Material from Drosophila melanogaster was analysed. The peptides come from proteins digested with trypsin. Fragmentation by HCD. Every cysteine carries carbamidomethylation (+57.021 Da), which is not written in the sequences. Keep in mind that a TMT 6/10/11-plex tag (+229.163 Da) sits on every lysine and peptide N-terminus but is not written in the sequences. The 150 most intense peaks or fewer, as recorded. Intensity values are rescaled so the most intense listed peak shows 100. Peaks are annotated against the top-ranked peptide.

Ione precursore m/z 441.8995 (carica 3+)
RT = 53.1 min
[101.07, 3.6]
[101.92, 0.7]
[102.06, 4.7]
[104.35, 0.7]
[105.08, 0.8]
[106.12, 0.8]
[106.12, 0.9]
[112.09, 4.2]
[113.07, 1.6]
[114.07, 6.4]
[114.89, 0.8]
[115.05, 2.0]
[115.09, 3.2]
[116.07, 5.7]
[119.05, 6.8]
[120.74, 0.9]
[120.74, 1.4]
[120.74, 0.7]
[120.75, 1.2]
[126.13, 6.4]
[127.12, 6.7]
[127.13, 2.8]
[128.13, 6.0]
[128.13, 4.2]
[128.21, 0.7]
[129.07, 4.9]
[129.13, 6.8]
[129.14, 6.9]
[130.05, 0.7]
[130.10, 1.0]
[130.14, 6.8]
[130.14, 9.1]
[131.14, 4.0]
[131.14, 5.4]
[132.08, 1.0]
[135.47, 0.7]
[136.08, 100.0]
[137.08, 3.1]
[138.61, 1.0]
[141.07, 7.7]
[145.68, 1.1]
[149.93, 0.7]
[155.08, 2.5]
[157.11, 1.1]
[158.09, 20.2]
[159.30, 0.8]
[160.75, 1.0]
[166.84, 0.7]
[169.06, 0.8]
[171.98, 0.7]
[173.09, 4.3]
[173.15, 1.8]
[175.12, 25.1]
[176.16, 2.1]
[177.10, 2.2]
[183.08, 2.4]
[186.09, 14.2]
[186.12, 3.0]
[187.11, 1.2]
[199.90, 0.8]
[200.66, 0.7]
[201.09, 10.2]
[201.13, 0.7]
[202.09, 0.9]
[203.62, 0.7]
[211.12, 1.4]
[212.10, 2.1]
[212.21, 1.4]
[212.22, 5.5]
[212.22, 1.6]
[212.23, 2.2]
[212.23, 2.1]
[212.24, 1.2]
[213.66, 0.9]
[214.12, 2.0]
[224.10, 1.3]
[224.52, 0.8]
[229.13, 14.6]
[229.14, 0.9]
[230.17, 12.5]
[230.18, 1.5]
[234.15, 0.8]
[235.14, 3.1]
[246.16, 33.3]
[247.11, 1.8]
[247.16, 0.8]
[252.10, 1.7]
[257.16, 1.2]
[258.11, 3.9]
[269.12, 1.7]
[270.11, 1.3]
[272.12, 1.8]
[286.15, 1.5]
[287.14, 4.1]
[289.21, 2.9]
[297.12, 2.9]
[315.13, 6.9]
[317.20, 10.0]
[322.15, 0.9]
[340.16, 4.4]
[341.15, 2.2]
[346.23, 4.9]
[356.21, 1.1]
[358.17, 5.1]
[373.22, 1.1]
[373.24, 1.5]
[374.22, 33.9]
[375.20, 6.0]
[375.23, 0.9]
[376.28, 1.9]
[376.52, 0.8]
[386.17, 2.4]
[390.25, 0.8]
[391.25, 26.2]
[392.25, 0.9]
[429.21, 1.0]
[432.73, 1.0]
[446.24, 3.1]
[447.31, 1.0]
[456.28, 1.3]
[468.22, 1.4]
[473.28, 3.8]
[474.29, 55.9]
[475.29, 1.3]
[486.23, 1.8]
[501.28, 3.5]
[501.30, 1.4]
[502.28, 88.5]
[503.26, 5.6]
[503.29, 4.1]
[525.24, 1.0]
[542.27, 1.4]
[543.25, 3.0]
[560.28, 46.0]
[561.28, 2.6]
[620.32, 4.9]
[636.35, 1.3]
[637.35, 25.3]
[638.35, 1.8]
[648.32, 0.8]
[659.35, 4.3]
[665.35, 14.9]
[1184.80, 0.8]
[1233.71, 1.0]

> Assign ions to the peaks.
101.07 (imm. Q); 102.06 (imm. E); 112.09 (imm. R-NH3); 115.05 (GG internal); 126.13 (tag reporter); 127.12 (tag reporter); 127.13 (tag reporter); 128.13 (tag reporter); 128.13 (tag reporter); 129.07 (GA internal); 129.13 (tag reporter); 129.14 (tag reporter); 130.14 (tag reporter); 130.14 (tag reporter); 131.14 (tag reporter); 131.14 (tag reporter); 136.08 (imm. Y); 137.08 (imm. Y isotope); 157.11 (y1-H2O+); 158.09 (y1-NH3+); 173.09 (AE-CO internal); 175.12 (y1+); 183.08 (AE-H2O internal); 186.09 (GQ internal); 201.09 (AE internal); 214.12 (VGG internal); 229.13 (y2-NH3+); 230.17 (intact tag); 246.16 (y2+); 247.16 (y2+ isotope); 258.11 (GAE internal); 272.12 (AEA internal); 289.21 (a1+); 315.13 (GGAE internal); 317.20 (b1+); 346.23 (a2+); 356.21 (b2-H2O+); 358.17 (y3-NH3+); 374.22 (b2+); 375.20 (y3+); 375.23 (b2+ isotope); 429.21 (y4-NH3+); 446.24 (y4+); 474.29 (a3+); 475.29 (a3+ isotope); 486.23 (y5-NH3+); 502.28 (b3+); 503.26 (y5+); 503.29 (b3+ isotope); 542.27 (y6-H2O+); 543.25 (y6-NH3+); 560.28 (y6+); 561.28 (y6+ isotope); 637.35 (a4+); 638.35 (a4+ isotope); 648.32 (b4-NH3+); 659.35 (y7+); 665.35 (b4+)

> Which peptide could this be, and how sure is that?
SGQYVGGAEAR - high

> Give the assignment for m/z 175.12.
m/z 175.12 is labelled y1+, which refers to the last residue (R), charge 1+.